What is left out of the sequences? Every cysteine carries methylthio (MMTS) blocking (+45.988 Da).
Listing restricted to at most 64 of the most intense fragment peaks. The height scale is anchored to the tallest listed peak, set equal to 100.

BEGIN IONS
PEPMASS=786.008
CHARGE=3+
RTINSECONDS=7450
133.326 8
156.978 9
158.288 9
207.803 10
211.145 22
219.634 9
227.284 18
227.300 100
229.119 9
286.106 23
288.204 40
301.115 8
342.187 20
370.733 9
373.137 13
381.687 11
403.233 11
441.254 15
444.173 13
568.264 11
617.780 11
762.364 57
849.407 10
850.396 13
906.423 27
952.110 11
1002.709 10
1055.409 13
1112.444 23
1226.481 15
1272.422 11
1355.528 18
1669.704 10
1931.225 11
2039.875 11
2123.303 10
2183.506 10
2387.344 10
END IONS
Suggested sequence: DSTSAPLMVVENGCGSPCIDLR
Confidence in the match: 0.90
Molecular formula: C94H158N26O34S5
Calculated mass: 2355.0037 Da
Matched intensity: 54%
Bond coverage: 9 of 21
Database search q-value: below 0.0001
Order not shown by the fragments: D1-V10, P17-I19, L21-R22
Peak assignments: int PL at 211.15, int VE at 229.12, b3-H2O at 286.11, y2 at 288.20, int ENG at 301.12, int PLM at 342.19, b4-H2O at 373.14, y6 2+ at 381.69, y3 at 403.23, int PLMV at 441.25, b5-H2O at 444.17, y6 at 762.36, y7 at 849.41, y8 at 906.42, y9 at 1055.41, y10 at 1112.44, y11 at 1226.48, y12 at 1355.53

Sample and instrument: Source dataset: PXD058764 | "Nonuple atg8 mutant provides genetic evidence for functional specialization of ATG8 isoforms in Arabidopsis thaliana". Sampled organism(s): Arabidopsis thaliana. Conditions of this sample: strain: Col-0; material: seedlings, 7-day-old; extract: streptavidin pull-down of biotinylated proteins, on-bead trypsin digest. Digestion enzyme: trypsin. Spectra were recorded on Orbitrap Exploris 480 using HCD fragmentation.